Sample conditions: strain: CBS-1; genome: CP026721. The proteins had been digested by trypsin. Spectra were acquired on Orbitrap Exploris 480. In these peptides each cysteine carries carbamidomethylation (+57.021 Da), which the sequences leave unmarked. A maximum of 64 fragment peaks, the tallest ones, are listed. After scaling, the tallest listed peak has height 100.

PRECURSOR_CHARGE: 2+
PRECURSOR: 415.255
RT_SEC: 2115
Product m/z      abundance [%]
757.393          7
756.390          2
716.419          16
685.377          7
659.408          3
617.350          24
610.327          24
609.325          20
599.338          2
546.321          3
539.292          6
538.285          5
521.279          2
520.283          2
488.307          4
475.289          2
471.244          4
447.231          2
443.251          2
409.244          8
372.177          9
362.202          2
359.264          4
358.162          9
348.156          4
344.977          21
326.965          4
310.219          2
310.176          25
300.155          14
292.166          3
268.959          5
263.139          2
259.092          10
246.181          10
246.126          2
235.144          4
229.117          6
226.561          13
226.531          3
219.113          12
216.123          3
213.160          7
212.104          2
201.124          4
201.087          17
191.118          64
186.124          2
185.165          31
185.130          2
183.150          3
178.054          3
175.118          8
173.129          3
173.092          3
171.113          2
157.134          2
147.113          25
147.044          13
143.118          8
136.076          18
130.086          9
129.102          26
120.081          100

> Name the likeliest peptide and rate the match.
- IVEEIVK (very high)

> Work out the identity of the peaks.
ion	m/z
y(1)	147.11
y(2)	246.18
y(3)	359.26
y(4)	488.31
y(5)	617.35
y(6)	716.42
b(2)	213.16
b(4)	471.24
y(1)-H2O	129.10
y(1)-NH3	130.09
y(5)-H2O	599.34
a(2)	185.17
a(4)	443.25
internal VEE	358.16
internal EEI	372.18

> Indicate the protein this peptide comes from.
FadR family transcriptional regulator (CBS1_08780, A0ABX5QTH1), residues 17 to 23.

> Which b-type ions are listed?
b2 and b4.

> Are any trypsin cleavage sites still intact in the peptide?
None present.